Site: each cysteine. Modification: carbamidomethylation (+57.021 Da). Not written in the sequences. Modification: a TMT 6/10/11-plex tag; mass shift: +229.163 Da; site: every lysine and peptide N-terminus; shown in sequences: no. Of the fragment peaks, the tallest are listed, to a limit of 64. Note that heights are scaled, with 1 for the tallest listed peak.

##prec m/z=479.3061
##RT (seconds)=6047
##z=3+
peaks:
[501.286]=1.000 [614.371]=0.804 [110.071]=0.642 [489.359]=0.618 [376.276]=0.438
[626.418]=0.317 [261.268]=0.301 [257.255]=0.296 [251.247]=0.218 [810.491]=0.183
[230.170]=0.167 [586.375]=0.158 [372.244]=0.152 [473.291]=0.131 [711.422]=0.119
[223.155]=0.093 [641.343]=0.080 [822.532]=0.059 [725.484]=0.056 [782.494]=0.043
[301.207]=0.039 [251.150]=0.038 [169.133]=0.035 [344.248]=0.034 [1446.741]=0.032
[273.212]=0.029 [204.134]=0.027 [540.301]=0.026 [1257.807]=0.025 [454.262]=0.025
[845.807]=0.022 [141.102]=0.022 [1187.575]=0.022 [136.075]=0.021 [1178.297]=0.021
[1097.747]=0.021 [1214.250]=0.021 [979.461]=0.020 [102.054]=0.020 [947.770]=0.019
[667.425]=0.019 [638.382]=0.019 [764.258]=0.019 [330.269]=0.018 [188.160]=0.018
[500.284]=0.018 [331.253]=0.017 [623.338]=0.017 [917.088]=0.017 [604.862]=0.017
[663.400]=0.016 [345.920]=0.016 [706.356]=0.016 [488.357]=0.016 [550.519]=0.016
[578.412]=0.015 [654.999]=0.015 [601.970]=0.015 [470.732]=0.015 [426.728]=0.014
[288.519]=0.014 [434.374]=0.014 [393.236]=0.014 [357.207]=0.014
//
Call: AAEIPVHLK
Confidence: very high, 99%
PTMs: only the fixed ones
Calculated monoisotopic mass: 1434.8964 Da
Precursor neutral mass: 1434.896 Da
Order not shown by the fragments: none
Identified fragments: 102.054: immonium E, 110.071: immonium H, 223.155: int HL-CO, 230.170: tag ion, 251.150: int HL, 273.212: a1, 301.207: b1, 344.248: a2, 372.244: b2, 376.276: y1, 473.291: a3, 489.359: y2, 501.286: b3, 586.375: a4, 614.371: b4, 626.418: y3, 711.422: b5, 725.484: y4, 782.494: a6, 810.491: b6, 822.532: y5

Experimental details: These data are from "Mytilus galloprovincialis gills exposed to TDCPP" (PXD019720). The sample is from Mytilus galloprovincialis. Conditions of this sample: run type: fraction series; material: gills; mixed conditions: control, solvent control (acetone) and TDCPP 10 µg/L at 7 and 28 days; extract: high pH reversed-phase peptide fraction; fraction: fraction 5. Digest: trypsin. Spectra from LTQ Orbitrap Elite.